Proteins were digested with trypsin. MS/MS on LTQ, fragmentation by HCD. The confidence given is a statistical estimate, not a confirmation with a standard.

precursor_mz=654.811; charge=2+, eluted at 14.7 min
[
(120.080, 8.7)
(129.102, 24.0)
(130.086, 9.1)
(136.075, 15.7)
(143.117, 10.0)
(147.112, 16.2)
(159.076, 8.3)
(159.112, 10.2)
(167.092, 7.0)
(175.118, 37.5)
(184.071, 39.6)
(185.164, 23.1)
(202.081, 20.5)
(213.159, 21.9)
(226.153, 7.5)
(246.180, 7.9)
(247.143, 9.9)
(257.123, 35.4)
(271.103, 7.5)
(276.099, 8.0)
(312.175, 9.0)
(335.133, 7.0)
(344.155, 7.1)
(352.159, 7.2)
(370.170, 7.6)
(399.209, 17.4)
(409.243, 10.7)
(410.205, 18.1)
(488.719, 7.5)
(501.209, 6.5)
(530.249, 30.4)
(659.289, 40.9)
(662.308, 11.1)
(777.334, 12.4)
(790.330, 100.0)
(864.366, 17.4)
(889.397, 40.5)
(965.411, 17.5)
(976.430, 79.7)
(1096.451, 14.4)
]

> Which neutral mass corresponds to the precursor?
In daltons, 1307.607, from (m/z − 1.00728) × 2.

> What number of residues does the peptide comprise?
It contains 12 residues.

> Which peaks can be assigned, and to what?
ion	m/z
y1	175.118
a2	185.164
b2	213.159
y6	662.308
y7	777.334
y8	864.366
y9	965.411
y10	1096.451

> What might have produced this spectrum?
VLMTSN[Deamidated]GDEVSR - 98%